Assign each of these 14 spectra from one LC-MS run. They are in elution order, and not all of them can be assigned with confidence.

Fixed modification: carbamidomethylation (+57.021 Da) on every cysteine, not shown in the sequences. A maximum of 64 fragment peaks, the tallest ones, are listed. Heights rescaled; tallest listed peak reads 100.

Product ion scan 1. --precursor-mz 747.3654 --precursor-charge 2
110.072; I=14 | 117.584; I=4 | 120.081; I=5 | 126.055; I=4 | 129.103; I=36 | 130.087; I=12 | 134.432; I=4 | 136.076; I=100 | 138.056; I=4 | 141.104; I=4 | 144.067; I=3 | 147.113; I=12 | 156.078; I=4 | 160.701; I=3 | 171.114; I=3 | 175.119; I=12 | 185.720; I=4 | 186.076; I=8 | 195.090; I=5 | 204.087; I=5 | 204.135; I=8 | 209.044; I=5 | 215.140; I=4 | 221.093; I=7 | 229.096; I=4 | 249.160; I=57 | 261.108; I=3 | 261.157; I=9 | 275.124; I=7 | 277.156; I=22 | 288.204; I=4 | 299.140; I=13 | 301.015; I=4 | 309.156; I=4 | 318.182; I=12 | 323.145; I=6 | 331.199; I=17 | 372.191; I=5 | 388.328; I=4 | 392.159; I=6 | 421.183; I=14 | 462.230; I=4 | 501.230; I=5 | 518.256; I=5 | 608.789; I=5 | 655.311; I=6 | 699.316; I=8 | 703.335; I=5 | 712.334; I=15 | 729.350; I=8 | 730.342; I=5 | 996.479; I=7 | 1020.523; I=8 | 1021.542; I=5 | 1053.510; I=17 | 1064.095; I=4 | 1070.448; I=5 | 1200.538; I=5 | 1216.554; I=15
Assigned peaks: immonium Y (136.076), a2 (249.160), y1-H2O (129.103), b2 (277.156), y10 (1053.510), y6 (712.334), y11 (1216.554), immonium H (110.072), y1-NH3 (130.087), y1 (147.113), y2 (261.157), int YG (221.093), y9 (996.479), int GHQ (323.145), y5 (655.311), int YGGN (392.159), y4 (518.256), y3-H2O (372.191), y11^2+ (608.789), y4-NH3 (501.230), int IG (171.114)
Best match: IYYGGNIGHQENK at M+1 0.99
From protein: Kef-type K+ transport systems (NAD-binding component fused to domain related to exopolyphosphatase) (KsCSTR_04930, Q1Q091)
Protein positions: 185-197

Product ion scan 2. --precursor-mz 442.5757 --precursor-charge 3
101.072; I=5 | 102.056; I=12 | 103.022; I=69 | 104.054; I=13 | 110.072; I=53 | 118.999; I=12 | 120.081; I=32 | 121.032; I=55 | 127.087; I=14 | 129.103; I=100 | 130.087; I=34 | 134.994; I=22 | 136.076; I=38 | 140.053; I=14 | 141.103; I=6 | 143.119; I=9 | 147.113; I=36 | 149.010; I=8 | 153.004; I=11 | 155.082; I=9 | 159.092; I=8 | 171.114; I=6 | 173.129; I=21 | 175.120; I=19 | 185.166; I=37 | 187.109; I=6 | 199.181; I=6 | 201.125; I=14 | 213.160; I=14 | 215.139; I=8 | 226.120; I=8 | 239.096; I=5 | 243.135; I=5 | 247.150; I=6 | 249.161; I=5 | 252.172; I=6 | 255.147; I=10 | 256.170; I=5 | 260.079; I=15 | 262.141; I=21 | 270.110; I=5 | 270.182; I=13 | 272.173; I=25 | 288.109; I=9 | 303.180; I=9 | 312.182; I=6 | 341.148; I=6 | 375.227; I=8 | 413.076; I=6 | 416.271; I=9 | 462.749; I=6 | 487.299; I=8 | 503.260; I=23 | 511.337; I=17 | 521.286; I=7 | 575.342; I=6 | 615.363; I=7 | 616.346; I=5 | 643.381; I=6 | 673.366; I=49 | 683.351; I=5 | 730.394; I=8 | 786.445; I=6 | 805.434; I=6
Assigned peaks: a1 (129.103), immonium H (110.072), y1 (147.113), y1-NH3 (130.087), y2 (262.141), b2 (270.182), immonium E (102.056), y3 (375.227), b4 (521.286), y5 (575.342), b2-H2O (252.172), y8-H2O^2+ (462.749), y7 (805.434)
Best match: K[Formyl]LNHTESLLDK 0.50; alternatively [Formyl]-KLNHTESLLDK 0.25
The site of the modification is ambiguous.

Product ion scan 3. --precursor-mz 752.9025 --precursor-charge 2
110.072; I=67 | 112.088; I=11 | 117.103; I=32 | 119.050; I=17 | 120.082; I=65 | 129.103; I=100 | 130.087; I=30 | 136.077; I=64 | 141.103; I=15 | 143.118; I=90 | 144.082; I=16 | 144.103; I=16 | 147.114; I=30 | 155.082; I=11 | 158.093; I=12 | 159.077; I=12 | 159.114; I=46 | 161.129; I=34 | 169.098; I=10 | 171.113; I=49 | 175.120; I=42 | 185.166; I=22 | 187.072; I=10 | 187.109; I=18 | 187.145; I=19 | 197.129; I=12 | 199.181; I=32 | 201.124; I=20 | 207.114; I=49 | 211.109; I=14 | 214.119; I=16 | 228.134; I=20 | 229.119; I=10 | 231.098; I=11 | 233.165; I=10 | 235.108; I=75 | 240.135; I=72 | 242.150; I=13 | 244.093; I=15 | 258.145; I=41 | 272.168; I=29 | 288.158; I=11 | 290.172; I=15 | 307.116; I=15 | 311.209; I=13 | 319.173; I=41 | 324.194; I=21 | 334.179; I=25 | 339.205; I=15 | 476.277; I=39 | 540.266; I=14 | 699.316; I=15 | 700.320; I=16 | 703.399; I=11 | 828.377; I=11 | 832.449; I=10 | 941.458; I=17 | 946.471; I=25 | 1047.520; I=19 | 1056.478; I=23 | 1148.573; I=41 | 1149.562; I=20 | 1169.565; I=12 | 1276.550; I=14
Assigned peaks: y1-H2O (129.103), a2 (143.118), b3-H2O (240.135), b2 (171.113), b3 (258.145), y10 (1148.573), y4 (476.277), y1 (147.114), y1-NH3 (130.087), y8 (946.471), y9 (1047.520), b4-H2O (339.205), y2 (290.172), y6 (703.399), int SVT (288.158), y7 (832.449)
Best match: GISVTTNENISVE[Methyl]K 0.85
From protein: Exported protein (KsCSTR_37890, Q1Q637)
Protein positions: 145-158

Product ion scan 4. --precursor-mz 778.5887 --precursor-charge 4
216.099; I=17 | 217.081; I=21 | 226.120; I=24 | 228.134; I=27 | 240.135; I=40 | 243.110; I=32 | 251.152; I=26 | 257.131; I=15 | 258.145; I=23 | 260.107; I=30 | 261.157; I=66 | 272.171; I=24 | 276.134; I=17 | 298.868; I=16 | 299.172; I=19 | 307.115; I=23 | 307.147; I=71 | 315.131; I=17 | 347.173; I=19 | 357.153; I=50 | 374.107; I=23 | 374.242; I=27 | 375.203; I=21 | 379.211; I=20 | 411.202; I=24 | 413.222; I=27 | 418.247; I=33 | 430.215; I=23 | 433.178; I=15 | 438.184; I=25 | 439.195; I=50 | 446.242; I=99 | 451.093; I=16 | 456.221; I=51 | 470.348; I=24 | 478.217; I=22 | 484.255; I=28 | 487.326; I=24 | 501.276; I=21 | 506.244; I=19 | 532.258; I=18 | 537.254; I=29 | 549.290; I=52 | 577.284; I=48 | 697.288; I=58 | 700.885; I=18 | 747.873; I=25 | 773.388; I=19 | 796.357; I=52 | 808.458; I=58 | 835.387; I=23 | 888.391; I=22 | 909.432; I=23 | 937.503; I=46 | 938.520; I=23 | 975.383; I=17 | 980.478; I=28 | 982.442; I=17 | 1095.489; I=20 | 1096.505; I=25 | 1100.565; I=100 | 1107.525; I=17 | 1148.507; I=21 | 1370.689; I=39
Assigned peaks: y2 (307.147), y5 (697.288), y6 (796.357), b2-H2O (240.135), y4 (537.254), y8 (980.478), y3 (438.184), y7 (909.432), b2 (258.145), b7 (835.387), y9 (1095.489)
Best match: KEVSEFDVHHCDECDKDALVCVMCK at M+1 0.90

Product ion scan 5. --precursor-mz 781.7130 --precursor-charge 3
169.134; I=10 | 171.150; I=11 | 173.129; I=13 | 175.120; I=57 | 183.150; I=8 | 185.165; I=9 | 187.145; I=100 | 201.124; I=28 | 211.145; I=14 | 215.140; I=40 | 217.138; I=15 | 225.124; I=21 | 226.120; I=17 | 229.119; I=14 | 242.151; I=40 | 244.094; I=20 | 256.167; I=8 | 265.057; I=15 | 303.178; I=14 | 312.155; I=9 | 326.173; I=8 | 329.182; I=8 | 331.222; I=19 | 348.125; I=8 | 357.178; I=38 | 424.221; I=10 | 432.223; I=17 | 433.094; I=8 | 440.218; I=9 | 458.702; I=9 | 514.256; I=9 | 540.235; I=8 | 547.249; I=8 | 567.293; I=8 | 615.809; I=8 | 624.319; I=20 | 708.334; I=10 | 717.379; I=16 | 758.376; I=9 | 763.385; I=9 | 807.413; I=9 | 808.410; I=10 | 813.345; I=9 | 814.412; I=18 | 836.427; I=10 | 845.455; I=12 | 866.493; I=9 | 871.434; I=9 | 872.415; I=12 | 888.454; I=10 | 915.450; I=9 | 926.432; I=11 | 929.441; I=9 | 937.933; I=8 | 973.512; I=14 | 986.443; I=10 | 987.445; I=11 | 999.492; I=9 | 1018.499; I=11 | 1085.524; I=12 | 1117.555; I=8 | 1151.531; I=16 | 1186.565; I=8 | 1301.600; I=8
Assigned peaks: none
Best match: no reliable match

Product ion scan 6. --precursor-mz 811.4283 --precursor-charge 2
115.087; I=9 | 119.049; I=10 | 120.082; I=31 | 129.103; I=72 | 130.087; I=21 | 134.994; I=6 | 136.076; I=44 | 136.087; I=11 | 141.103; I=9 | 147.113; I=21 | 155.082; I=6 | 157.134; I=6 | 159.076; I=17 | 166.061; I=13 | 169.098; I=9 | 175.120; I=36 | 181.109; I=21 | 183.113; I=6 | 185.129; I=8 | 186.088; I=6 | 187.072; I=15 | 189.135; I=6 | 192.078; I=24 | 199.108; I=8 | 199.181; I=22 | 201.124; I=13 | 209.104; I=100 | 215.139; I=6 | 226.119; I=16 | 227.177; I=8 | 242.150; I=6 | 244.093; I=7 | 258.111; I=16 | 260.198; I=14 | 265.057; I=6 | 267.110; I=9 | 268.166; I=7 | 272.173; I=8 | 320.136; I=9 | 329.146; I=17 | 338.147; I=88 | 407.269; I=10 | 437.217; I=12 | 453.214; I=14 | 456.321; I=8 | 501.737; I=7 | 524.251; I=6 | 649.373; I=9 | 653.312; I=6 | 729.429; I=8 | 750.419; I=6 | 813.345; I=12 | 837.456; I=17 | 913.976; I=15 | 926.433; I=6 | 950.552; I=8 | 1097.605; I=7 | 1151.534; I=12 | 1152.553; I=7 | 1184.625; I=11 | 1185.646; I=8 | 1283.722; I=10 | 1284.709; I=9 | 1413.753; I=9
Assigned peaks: b2 (209.104), b3 (338.147), y1-H2O (129.103), immonium F (120.082), a2 (181.109), y1 (147.113), y1-NH3 (130.087), y9 (837.456), int TG (159.076), int HEVS (453.214), y2 (260.198), int IS (201.124), b4 (437.217), y12 (1184.625), y3 (407.269), y13 (1283.722), y7 (649.373), b3-H2O (320.136), int HE (267.110), y11 (1097.605), b6-H2O (653.312), int IS-H2O (183.113), b5 (524.251), y8 (750.419), int GGA (186.088)
Best match: AHEVSFISTGGGAFLK at M+1 0.99
From protein: Phosphoglycerate kinase (Pgk, Q1PZ80)
Protein positions: 364-379

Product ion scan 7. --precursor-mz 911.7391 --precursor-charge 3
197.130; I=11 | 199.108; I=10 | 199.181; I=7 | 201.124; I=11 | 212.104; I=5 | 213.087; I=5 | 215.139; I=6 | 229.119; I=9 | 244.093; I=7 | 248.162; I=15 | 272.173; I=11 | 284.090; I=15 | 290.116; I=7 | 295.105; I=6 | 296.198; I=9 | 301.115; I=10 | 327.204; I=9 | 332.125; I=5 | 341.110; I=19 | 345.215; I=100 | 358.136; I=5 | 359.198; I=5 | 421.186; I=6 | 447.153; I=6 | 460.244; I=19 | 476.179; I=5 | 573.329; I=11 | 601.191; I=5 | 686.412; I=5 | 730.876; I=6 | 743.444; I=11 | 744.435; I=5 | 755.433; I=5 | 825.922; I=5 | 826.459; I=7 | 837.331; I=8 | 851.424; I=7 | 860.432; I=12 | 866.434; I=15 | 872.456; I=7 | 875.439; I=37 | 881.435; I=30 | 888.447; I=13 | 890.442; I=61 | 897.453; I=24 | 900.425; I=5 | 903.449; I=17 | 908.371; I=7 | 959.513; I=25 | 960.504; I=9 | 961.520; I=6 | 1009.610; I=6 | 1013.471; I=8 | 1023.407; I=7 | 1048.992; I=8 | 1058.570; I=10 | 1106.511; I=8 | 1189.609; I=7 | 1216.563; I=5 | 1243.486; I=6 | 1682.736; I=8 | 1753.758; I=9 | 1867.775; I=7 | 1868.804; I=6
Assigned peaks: y3 (345.215), y9 (959.513), b4-NH3 (341.110), y4 (460.244), y2 (248.162), b3-NH3 (284.090), y5 (573.329), y7 (743.444), b3 (301.115), y10 (1058.570), y3-H2O (327.204), y19^2+ (1048.992), y18^2+ (1013.471), y20^2+ (1106.511), y8 (872.456), int DAG (244.093), y11 (1189.609), b4 (358.136), y6 (686.412), y22^2+ (1216.563)
Best match: GNEGYDAGANRYCDMVSEGIIDPTK at M+1 0.98
From protein: Chaperonin GroEL (groEL, Q1PXW0)
Protein positions: 515-539

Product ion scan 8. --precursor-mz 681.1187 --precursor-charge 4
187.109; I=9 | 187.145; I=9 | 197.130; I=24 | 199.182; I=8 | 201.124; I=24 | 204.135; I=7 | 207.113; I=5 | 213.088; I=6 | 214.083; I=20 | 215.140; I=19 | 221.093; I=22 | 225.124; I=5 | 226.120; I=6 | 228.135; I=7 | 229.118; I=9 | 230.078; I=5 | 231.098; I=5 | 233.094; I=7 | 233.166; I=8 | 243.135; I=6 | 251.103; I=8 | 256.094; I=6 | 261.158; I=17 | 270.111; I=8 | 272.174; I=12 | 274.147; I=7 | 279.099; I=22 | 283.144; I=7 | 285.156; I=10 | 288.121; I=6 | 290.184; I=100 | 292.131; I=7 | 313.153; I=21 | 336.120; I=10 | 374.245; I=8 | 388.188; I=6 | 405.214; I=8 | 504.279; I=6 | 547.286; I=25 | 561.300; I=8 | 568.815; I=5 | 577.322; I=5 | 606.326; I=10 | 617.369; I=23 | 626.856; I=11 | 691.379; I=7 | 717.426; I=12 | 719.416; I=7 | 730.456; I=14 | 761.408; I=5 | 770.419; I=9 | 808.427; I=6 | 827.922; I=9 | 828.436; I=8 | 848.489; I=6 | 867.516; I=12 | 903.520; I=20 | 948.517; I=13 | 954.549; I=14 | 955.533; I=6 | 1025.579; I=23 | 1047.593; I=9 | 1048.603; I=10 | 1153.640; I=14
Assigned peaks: y8 (903.520), y2 (261.158), y6 (717.426), b6 (606.326), y3 (374.245), b7 (719.416)
Best match: KSGFSVIDGKEVIDNEVSVETLINK at M+1 0.85
From protein: Exported protein (KsCSTR_48640, Q1PVP1)
Protein positions: 149-173

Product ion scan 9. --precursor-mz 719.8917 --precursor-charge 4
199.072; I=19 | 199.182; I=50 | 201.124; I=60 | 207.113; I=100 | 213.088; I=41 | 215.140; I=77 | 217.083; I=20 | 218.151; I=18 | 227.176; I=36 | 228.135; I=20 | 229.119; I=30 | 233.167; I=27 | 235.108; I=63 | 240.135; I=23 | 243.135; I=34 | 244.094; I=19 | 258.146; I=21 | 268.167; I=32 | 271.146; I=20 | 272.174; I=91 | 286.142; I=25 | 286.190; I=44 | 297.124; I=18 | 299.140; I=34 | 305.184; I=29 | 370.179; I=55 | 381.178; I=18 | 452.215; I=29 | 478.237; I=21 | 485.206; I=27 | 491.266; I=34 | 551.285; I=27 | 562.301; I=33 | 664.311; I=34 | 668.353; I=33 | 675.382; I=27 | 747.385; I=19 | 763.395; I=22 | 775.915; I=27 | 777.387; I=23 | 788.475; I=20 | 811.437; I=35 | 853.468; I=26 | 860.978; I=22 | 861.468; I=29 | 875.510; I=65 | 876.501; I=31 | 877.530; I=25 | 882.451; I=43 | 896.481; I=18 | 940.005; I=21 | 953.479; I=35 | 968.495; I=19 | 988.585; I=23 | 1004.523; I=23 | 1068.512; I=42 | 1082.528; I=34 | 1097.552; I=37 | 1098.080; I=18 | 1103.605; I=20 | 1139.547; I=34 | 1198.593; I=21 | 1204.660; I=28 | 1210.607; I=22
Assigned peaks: b2-H2O (213.088), y14^2+ (811.437), b5-H2O (452.215), b6-H2O (551.285), y5-NH3 (675.382), y13^2+ (775.915), y7 (877.530), y18^2+ (1004.523), y15^2+ (860.978), y17^2+ (940.005), b4-H2O (381.178), y16^2+ (896.481)
Best match: ETAPAVLSVESAVATQESIDKGRELFK at M+1 0.90

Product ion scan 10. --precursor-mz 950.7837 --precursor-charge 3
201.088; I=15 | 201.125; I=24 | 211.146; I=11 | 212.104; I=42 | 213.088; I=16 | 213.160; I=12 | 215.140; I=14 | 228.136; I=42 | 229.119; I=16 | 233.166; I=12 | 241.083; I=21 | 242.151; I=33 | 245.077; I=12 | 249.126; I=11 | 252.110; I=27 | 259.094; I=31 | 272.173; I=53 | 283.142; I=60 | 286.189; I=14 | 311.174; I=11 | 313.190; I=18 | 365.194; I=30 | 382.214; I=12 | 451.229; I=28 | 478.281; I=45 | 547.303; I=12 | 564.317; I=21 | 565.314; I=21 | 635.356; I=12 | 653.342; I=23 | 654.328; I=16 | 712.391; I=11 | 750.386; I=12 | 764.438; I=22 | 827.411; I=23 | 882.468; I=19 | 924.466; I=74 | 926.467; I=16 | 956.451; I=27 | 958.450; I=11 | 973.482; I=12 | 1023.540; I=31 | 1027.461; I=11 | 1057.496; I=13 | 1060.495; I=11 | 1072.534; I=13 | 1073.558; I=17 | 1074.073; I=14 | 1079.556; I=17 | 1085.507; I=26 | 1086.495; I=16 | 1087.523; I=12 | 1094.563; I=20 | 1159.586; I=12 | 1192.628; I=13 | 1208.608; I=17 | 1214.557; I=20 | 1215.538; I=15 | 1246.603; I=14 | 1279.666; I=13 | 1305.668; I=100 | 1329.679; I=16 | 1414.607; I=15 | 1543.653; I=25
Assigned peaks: y11 (1305.668), y7 (924.466), int PNA (283.142), b4 (478.281), int PN (212.104), int NL (228.136), int EE (259.094), y8 (1023.540), b3 (365.194), y3 (451.229), b2 (252.110), b8 (956.451), b9 (1085.507), b13 (1543.653), int LS (201.125), b7 (827.411), y11^2+ (653.342), y6 (764.438), int EE-H2O (241.083), b5 (565.314), y4 (564.317), y9 (1094.563), y10 (1208.608), int EA (201.088), b12 (1414.607), a9 (1057.496), int VI (213.160), b5-H2O (547.303), int DE (245.077), b6 (712.391)
Best match: HNLLSFDEEEEAEPNAVCTVIFER at M+2 0.99
From protein: Formylmethanofuran dehydrogenase subunit E domain-containing protein (kustc1129, Q1PXB3)
Protein positions: 129-152

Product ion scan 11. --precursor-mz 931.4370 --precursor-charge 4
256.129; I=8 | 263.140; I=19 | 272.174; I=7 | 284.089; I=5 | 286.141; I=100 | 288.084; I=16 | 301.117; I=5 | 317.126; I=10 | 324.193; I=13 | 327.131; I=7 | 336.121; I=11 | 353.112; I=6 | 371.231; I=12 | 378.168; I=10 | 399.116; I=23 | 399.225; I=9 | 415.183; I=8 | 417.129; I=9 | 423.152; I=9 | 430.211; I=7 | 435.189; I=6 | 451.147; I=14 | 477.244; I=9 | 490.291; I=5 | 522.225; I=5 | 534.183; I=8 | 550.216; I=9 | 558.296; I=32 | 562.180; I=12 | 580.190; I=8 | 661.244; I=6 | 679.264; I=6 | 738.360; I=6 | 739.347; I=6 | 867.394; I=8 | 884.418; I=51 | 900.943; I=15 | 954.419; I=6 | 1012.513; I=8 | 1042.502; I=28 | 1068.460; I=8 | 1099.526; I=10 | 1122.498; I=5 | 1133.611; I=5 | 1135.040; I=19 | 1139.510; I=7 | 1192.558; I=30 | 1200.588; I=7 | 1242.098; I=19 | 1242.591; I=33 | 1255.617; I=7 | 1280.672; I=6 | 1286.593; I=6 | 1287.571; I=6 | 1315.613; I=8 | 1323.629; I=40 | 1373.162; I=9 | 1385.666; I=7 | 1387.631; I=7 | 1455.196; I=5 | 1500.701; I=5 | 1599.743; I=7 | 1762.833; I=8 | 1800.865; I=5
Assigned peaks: none
Best match: unassigned

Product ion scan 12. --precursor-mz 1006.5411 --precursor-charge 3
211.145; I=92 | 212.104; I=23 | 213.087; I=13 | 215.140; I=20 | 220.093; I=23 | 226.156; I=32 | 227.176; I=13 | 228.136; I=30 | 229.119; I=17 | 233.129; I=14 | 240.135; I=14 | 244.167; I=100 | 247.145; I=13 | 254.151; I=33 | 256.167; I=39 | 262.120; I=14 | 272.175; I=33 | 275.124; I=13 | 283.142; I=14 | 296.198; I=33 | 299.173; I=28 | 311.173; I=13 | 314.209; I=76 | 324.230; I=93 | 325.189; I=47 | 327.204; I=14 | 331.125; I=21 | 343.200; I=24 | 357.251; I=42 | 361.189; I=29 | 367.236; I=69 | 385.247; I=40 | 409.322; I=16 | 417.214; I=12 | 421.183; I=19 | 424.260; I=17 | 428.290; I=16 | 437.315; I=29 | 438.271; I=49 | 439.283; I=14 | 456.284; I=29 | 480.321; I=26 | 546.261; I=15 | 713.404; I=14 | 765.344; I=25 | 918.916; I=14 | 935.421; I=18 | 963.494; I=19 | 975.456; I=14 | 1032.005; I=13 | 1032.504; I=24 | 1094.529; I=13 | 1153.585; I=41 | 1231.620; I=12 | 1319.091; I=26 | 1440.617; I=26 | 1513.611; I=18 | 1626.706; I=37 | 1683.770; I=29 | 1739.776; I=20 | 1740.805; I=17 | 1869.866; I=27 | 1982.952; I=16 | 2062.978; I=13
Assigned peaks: y2 (244.167), int PLI (324.230), b3 (314.209), b4-H2O (367.236), b5-H2O (438.271), y3 (357.251), y19^2+ (1153.585), b4 (385.247), int LAA (256.167), b3-H2O (296.198), int GVP (254.151), y2-H2O (226.156), int AVG (228.136), int PLII (437.315), y14 (1683.770), b5 (456.284), int AAVG (299.173), y15 (1869.866), a5 (428.290), y16 (1982.952), int AVGV (327.204), y21^2+ (1231.620)
Best match: SILAAVGVPLIIWGCEHDEKDNEILPK at M+1 0.90
From protein: Corrinoid/iron-sulfur protein small subunit (acsD, Q1PYX6)
Protein positions: 123-149

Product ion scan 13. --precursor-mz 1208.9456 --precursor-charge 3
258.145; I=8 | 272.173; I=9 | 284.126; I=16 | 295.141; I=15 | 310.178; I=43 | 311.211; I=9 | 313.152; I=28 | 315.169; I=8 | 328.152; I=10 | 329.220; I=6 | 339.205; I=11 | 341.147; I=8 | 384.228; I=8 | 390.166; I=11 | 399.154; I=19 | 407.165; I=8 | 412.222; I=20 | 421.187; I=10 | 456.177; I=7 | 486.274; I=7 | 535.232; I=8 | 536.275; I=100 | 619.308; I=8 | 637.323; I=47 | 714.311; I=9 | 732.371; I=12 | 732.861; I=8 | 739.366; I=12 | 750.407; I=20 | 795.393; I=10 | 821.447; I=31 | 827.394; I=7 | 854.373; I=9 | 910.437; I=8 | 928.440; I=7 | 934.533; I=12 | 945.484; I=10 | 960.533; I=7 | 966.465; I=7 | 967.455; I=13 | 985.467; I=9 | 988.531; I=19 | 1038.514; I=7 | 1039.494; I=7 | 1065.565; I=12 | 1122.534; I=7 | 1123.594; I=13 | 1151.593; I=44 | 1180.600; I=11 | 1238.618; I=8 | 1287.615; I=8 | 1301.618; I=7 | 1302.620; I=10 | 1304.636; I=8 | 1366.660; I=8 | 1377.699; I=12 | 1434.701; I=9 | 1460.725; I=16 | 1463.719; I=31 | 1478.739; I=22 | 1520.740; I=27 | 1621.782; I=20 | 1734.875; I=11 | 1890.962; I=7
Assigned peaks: y4 (536.275), y5 (637.323), b10 (1151.593), y2 (310.178), y7 (821.447), y13 (1463.719), int PTN (313.152), y14 (1520.740), b13 (1478.739), y6 (750.407), y15 (1621.782), int PTNV (412.222), b9 (988.531), int PGED (399.154), y26^2+ (1460.725), int PGE (284.126), int PTN-H2O (295.141), a10 (1123.594), y8 (934.533), y9 (1065.565), y13^2+ (732.371), b12 (1377.699), y10 (1180.600), int YPE (390.166), b4-H2O (339.205), y16 (1734.875), int PET (328.152), b17^2+ (945.484), y12 (1366.660), int GPGE (341.147), b3 (258.145), int SFHY (535.232), int TNV (315.169), y5-H2O (619.308), b5-H2O (486.274), a9 (960.533)
Best match: LGSVFLSFHYPETPTNVLTGPGEDMLALTPEYK at M+1 0.95

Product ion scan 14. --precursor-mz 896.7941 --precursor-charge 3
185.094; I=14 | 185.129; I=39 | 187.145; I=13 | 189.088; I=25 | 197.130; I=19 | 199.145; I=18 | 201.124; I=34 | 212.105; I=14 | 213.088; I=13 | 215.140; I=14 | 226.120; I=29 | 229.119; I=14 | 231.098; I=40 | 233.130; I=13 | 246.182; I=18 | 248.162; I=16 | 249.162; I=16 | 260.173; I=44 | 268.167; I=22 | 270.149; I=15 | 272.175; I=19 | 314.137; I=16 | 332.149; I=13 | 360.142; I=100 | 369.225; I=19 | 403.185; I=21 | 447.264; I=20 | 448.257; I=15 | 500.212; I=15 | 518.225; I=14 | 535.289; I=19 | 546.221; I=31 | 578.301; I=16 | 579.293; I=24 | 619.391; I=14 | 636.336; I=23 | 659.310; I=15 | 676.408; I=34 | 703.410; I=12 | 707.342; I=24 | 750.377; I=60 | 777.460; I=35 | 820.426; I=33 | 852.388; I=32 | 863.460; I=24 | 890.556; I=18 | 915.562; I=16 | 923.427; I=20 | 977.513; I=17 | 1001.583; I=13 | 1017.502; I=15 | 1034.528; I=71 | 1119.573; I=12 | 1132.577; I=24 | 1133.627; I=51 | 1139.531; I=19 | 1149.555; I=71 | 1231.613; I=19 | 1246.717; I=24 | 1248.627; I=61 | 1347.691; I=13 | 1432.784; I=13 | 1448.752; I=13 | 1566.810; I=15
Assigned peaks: b2 (185.129), y7 (820.426), y6 (707.342), y4 (447.264), y2 (248.162), y5 (578.301), y10 (1119.573)
Best match: ALLPVHLFGQCAEMDAILEMAQTK at M+2 0.85
From protein: Strongly similar to pleiotrophic regulatory protein DegT (degT, Q1PV37)
Protein positions: 135-158

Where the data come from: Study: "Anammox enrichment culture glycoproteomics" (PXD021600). Organisms in this study: Candidatus Kuenenia stuttgartensis and Candidatus Brocadia sapporoensis. The sample: material: enrichment culture biomass. Proteolysis was carried out with trypsin. Setup: Q Exactive, HCD.